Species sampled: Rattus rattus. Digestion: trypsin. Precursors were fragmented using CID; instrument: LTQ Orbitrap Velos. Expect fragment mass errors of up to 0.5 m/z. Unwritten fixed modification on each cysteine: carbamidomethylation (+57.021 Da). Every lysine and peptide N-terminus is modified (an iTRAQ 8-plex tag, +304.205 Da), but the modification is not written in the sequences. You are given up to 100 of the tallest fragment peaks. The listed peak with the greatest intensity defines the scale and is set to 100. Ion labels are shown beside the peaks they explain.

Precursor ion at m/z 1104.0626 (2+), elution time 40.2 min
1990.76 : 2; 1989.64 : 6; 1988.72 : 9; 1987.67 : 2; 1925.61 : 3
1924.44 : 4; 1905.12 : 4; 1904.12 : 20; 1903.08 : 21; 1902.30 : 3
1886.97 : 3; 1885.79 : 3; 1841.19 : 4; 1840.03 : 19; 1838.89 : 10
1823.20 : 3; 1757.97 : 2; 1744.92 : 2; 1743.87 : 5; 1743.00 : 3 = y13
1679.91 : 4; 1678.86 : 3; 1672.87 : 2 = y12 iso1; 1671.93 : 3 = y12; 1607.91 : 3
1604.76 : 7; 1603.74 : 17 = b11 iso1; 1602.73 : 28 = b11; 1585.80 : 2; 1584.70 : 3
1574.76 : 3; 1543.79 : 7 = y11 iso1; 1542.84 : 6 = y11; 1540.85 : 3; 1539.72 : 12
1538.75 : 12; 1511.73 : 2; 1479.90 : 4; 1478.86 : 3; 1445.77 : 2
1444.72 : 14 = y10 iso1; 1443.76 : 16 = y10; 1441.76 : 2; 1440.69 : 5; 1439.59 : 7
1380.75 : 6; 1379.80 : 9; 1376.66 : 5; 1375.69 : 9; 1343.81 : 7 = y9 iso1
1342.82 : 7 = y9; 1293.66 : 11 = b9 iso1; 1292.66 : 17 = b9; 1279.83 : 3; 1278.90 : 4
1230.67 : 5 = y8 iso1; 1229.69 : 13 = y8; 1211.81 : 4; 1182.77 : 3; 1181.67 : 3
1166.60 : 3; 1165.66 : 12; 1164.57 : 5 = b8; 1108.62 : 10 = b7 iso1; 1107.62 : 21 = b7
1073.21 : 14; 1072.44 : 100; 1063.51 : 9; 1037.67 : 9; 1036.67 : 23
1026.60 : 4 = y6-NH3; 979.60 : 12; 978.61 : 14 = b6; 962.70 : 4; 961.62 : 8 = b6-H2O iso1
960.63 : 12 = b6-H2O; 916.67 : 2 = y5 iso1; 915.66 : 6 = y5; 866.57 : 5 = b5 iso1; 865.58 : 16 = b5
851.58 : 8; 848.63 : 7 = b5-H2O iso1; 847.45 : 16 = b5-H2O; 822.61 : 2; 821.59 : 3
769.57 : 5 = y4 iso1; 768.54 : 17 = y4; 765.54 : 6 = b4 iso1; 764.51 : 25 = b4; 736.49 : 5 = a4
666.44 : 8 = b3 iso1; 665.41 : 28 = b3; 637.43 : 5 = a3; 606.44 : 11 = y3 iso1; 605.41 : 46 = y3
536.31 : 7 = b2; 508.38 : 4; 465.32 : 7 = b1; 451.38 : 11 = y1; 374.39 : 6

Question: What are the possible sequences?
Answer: CAEVTLEGQM[+15.9949]YPGK - 99%